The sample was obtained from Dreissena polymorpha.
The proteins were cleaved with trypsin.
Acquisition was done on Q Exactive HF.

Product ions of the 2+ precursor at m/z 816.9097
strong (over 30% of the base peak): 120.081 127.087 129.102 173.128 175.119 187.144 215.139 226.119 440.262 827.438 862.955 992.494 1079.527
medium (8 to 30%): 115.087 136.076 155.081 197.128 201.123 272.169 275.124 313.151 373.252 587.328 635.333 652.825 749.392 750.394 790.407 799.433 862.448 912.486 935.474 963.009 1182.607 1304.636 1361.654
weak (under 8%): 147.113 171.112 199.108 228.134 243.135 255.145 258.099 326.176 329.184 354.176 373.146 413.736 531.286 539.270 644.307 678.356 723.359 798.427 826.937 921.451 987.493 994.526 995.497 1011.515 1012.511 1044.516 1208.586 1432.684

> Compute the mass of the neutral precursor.
It is 1631.805 Da, since (m/z − 1.00728) × 2 gives that value.

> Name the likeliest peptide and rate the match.
SLAGPQSGGQYFPAPR
Estimated probability: 99%
Close rivals: n/a

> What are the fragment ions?
imm F	120.081
internal GP-CO	127.087
imm Y	136.076
internal GP	155.081
a(2)	173.128
y(1)	175.119
b(2)	201.123
internal PQ	226.119
y(2)-NH3	255.145
y(2)	272.169
internal PQS	313.151
b(4)	329.184
internal AGPQ	354.176
y(4)	440.262
y(5)	587.328
y(12)-NH3²⁺	644.307
y(12)²⁺	652.825
y(6)	750.394
y(8)	935.474
y(9)	992.494
y(10)	1079.527
y(12)	1304.636
b(14)	1361.654
y(14)	1432.684

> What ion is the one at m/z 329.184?
The identity of the m/z 329.184 peak is b(4): the first 4 residues (SLAG), charge 1+.

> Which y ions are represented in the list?
y1, y2, y4, y5, y6, y8, y9, y10, y12 and y14.

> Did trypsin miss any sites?
Missed sites: 0.